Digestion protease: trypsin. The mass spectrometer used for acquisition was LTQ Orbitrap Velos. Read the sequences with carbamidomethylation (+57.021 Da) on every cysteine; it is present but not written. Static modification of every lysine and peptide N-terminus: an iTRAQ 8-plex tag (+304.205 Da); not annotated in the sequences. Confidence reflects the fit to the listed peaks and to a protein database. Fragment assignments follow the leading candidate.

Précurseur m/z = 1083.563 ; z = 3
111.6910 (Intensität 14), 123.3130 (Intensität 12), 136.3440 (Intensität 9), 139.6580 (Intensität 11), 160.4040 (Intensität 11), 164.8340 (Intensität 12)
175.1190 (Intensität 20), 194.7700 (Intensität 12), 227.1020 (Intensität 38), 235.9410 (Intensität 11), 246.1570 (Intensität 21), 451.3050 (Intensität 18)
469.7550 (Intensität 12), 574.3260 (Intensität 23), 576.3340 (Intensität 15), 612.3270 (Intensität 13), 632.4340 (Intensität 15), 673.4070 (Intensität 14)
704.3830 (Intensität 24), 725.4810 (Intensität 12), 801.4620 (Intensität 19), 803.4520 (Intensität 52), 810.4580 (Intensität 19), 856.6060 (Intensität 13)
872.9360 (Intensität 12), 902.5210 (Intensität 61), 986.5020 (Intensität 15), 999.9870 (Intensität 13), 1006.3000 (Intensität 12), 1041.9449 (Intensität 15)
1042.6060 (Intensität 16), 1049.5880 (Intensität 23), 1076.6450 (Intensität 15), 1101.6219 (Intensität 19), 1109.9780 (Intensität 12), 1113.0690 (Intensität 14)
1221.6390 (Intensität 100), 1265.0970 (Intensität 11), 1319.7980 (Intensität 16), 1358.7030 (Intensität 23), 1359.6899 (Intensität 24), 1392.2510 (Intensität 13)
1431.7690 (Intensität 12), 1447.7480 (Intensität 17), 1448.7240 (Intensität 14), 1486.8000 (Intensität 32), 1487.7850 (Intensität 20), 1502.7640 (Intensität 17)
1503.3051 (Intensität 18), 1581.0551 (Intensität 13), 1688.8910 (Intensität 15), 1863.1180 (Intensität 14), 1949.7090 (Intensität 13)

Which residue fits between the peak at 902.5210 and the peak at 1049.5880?
Peak-to-peak difference 147.0670; matches phenylalanine (F), residue mass 147.0684.

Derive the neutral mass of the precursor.
Subtract 1.00728 from the m/z and multiply the result by 3: 3247.667 Da.

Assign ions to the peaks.
- 1221.6390: b9
- 902.5210: b6
- 803.4520: b5
- 227.1020: PE internal
- 704.3830: b4
- 1358.7030: y12
- 574.3260: y5
- 1049.5880: b7
- 246.1570: y2
- 175.1190: y1
- 801.4620: y7
- 1447.7480: b11
- 1042.6060: y9
- 576.3340: b3
- 673.4070: y6

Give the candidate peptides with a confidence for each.
1) AAEQVVFGDPEITTGASNDLQQVTNIAR, almost certain

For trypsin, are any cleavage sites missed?
No missed sites.

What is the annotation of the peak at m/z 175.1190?
Identity of m/z 175.1190: y1 - the last residue (R), charge 1+.

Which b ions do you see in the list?
b3, b4, b5, b6, b7, b9 and b11.

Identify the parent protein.
ATP-dependent zinc metalloprotease FtsH (ftsH, A0A6B9XNC3), residues 501 to 528.